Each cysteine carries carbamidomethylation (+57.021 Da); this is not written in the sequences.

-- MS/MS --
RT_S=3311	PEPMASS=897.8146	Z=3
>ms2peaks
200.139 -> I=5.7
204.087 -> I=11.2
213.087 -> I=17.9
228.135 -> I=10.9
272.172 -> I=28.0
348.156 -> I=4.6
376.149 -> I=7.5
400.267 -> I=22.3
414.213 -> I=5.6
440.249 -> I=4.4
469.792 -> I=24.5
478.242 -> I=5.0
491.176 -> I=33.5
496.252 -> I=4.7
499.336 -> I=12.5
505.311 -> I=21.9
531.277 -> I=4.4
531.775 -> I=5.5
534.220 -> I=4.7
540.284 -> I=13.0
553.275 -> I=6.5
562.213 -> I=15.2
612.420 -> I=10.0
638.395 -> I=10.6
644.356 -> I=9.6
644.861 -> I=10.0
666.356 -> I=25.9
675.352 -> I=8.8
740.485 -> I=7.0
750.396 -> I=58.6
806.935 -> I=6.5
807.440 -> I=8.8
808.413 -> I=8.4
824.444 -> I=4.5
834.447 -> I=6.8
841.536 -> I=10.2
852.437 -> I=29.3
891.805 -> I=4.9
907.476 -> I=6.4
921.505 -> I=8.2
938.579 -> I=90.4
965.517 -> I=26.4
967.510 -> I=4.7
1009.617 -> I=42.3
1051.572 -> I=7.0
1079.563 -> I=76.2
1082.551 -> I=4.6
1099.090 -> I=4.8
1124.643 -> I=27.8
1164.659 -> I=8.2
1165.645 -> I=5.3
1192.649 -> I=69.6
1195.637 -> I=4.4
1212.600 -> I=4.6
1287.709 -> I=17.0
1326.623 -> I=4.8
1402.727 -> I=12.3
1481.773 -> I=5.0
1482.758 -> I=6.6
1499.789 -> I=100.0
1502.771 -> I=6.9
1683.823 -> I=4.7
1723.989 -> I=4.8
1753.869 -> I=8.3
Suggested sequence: TAVSHGLWLNIPDYDAPTQLVKPR - 99%
Elemental formula: C123H191N33O35; Bonds covered: 17 of 23; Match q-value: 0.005; Neutral mass: 2690.422 Da; Cleavage: one end was not made by the enzyme
Interpreted peaks: 272.172 [y2], 400.267 [y3], 499.336 [y4], 612.420 [y5], 740.485 [y6], 938.579 [y8], 469.792 [y8++], 1009.617 [y9], 505.311 [y9++], 1124.643 [y10], 1287.709 [y11], 644.356 [y11++], 1402.727 [y12], 1499.789 [y13], 750.396 [y13++], 806.935 [y14++], 496.252 [b5], 553.275 [b6], 666.356 [b7], 852.437 [b8], 965.517 [b9], 1079.563 [b10], 540.284 [b10++], 1192.649 [b11], 1753.869 [b16], 1481.773 [y13-H2O], 1482.758 [y13-NH3], 478.242 [b5-H2O], 531.277 [b10-H2O++], 531.775 [b10-NH3++], 824.444 [a8], 1051.572 [a10], 1164.659 [a11], 891.805 [parent-H2O+++], 200.139 [int(LN-CO)], 213.087 [int(PD)], 228.135 [int(LN)], 376.149 [int(PDY)], 414.213 [int(WLN)], 440.249 [int(PTQL)], 491.176 [int(PDYD)], 562.213 [int(PDYDA)], 644.861 [y11++ 13C], 807.440 [y14++ 13C]

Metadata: The proteins underwent trypsin digestion. For these measurements the instrument was Q Exactive HF.